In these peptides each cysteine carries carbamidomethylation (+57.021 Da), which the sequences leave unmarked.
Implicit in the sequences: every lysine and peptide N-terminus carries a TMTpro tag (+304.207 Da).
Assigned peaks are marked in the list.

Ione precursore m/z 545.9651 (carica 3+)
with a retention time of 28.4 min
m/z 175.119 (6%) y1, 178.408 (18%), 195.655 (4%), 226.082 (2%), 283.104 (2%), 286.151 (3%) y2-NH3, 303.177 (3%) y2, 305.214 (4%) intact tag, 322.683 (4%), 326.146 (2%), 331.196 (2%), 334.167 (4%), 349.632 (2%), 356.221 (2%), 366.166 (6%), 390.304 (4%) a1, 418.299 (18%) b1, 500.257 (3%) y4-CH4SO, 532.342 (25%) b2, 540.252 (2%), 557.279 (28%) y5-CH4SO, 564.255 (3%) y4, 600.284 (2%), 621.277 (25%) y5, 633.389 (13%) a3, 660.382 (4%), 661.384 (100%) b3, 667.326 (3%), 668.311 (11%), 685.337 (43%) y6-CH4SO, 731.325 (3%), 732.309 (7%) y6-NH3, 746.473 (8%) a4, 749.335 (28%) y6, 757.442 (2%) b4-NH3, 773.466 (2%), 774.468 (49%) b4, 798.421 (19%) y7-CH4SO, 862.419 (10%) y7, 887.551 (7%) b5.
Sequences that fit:
1. INELIQGNM[+15.9949]QR, near certain, 99%
Matched intensity: 84% | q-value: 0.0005

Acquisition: Sample organism: Homo sapiens. Protease: trypsin. The peptide ions were fragmented by HCD; the mass spectrometer was Orbitrap Fusion Lumos.